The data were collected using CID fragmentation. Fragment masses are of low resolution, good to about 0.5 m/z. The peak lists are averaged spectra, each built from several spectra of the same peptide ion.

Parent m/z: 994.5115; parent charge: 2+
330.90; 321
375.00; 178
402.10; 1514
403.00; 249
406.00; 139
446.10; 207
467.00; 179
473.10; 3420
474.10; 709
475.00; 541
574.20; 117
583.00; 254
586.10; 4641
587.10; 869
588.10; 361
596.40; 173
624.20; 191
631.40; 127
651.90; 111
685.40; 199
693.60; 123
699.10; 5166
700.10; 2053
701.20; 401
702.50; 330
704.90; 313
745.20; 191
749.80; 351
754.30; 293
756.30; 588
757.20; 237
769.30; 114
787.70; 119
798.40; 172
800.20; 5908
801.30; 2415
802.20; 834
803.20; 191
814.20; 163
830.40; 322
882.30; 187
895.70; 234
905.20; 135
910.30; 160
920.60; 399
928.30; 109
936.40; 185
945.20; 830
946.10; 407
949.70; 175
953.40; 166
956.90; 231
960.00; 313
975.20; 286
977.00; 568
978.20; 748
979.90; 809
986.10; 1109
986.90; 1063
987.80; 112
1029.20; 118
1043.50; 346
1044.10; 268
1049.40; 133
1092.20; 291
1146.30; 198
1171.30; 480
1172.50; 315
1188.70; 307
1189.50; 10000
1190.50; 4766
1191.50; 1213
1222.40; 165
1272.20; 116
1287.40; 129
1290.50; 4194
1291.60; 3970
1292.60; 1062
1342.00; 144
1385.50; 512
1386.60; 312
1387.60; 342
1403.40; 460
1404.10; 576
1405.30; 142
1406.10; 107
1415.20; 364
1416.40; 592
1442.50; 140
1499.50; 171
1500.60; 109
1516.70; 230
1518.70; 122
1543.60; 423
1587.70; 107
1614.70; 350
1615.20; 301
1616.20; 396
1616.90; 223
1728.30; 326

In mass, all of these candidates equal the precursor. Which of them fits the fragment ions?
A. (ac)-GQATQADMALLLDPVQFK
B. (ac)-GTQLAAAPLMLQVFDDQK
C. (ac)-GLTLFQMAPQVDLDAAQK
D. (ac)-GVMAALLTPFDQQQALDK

D, sequence (ac)-GVMAALLTPFDQQQALDK. In terms of matched b and y ions, the counts are 3 for A, 4 for B, 4 for C and 15 for D.

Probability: 0.99
Interpreted peaks:
446.10  y4
830.40  y7
1189.50  y10
1290.50  y11
1516.70  y13
1043.50  b10
1385.50  y12-H2O
945.20  y8 or y17++
1190.50  y10 isotope
1291.60  y11 isotope